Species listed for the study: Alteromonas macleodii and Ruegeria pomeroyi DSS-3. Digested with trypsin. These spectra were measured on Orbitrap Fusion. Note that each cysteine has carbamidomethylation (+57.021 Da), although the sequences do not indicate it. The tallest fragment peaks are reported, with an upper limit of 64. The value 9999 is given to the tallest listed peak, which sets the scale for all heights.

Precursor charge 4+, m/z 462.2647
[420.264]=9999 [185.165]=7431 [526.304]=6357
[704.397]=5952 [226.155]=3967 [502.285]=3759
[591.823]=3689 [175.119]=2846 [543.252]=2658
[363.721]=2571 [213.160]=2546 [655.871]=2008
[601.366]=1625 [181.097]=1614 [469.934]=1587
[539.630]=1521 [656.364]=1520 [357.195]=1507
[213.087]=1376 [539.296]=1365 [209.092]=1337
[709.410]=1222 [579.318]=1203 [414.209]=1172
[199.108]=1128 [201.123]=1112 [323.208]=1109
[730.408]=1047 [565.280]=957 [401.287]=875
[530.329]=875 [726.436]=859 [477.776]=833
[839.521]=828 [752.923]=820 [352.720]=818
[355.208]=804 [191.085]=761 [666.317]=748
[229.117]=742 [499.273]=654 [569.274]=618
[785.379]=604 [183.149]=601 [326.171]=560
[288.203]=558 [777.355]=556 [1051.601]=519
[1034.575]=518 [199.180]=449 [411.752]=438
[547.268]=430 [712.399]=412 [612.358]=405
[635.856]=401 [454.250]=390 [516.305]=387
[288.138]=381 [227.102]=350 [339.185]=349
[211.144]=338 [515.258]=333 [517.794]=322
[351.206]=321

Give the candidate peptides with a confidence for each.
LVEPPKMPDLPIANRR (firm, 99%)

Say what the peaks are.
[(175.119, "y1"), (183.149, "internal LP-CO"), (185.165, "a2"), (199.108, "internal EP-CO"), (201.123, "internal VE-CO"), (209.092, "internal EP-H2O"), (211.144, "internal LP"), (213.087, "internal PD"), (213.160, "b2"), (226.155, "internal PK"), (227.102, "internal EP"), (229.117, "internal VE"), (323.208, "internal PPK"), (326.171, "internal VEP"), (351.206, "y9(3+)"), (355.208, "y6-NH3(2+)"), (357.195, "internal PKM"), (363.721, "y6(2+)"), (411.752, "y7-NH3(2+)"), (420.264, "y7(2+)"), (454.250, "internal PPKM"), (469.934, "y12(3+)"), (477.776, "y8(2+)"), (499.273, "y4-NH3"), (502.285, "y13(3+)"), (517.794, "y9-NH3(2+)"), (526.304, "y9(2+)"), (569.274, "internal PKMPD"), (591.823, "y10(2+)"), (612.358, "y5-NH3"), (655.871, "y11(2+)"), (704.397, "y12(2+)"), (709.410, "y6-NH3"), (726.436, "y6"), (752.923, "y13(2+)"), (839.521, "y7"), (1034.575, "y9-NH3"), (1051.601, "y9")]

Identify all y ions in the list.
y1, y6, y7, y8, y9, y10, y11, y12 and y13.

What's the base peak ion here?
Peak m/z 420.264 -> y7(2+): the last 7 residues (LPIANRR), charge 2+.